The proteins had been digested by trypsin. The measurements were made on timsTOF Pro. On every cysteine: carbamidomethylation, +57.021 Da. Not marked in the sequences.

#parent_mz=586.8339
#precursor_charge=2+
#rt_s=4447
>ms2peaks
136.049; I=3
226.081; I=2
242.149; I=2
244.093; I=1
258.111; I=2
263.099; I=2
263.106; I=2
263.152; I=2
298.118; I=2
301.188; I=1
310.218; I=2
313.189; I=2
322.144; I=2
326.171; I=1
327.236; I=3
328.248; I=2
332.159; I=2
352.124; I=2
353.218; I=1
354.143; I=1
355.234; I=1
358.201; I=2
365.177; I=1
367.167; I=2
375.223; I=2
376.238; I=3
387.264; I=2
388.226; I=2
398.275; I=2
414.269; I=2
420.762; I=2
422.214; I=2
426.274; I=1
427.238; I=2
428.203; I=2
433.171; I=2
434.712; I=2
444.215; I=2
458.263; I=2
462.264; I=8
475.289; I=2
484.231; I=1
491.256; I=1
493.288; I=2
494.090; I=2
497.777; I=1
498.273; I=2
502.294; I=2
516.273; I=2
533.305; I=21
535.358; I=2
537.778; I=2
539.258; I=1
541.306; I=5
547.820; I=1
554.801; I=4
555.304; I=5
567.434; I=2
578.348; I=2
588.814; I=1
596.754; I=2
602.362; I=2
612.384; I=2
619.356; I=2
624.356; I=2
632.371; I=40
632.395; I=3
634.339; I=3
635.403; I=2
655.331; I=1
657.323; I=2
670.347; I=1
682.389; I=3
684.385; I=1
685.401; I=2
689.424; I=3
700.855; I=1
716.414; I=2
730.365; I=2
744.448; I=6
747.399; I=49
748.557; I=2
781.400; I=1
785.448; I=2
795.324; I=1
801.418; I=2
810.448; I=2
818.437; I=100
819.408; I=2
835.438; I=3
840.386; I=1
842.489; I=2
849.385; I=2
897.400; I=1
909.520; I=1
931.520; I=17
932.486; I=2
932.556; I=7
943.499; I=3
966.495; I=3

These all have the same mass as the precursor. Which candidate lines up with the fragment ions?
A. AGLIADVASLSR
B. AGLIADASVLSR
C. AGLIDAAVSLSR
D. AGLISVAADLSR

The answer is A. b and y ions that find a matching peak: 10 for A, 8 for B, 7 for C and 4 for D.

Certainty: 99%
Labelled peaks:
mz,ion
462.264,y4
533.305,y5
632.371,y6
747.399,y7
818.437,y8
931.520,y9
242.149,b3
355.234,b4
426.274,b5
541.306,b6
516.273,y5-NH3
730.365,y7-NH3
801.418,y8-NH3
398.275,a5